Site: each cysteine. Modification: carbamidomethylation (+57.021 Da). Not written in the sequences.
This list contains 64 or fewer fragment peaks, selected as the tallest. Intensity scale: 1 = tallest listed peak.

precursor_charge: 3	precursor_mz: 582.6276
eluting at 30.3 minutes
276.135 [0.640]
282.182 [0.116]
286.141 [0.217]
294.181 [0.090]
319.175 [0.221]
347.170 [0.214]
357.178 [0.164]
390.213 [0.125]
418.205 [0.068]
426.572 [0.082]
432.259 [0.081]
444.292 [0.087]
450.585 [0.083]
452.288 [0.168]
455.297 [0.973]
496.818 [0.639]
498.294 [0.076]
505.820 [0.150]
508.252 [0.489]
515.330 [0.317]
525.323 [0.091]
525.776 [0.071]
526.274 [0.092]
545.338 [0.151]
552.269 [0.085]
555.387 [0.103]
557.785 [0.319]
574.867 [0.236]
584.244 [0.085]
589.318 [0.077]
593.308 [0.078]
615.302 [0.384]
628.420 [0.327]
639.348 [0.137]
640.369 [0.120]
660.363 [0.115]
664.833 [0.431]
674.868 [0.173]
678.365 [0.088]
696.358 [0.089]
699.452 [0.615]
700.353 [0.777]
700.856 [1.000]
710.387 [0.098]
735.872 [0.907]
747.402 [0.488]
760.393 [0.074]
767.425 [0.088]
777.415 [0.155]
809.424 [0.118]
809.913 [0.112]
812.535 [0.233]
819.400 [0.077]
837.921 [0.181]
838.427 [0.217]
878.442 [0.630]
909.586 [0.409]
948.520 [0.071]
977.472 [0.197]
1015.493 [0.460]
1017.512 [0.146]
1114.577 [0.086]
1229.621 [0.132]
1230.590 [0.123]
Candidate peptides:
1. AGFAAVDVHMSDILSGR (0.99)
Theoretical neutral mass: 1744.8567 Da; Intensity explained: 53%; Bond coverage: 13 of 16; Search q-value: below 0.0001; Taxon: Myxococcus xanthus; Neutral mass: 1744.861 Da
Peaks accounted for: 700.856 is y13 2+ iso1 | 735.872 is y14 2+ | 700.353 is y13 2+ | 276.135 is b3 | 878.442 is y8 | 508.252 is y9 2+ | 747.402 is y7 | 1015.493 is y9 | 664.833 is y12 2+ | 615.302 is y11 2+ | 557.785 is y10 2+ | 319.175 is y3 | 286.141 is int AVD | 838.427 is y16 2+ iso1 | 347.170 is b4 | 837.921 is y16 2+ | 357.178 is int AAVD | 545.338 is y5 | 390.213 is a5 | 660.363 is y6 | 1114.577 is y10 | 432.259 is y4 | 418.205 is b5

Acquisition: Species of origin: Myxococcus xanthus DK 1622. Conditions of this sample: strain: DK1622 background; material: cells. Proteolytic enzyme: trypsin. Acquisition: HCD on Orbitrap Exploris 480.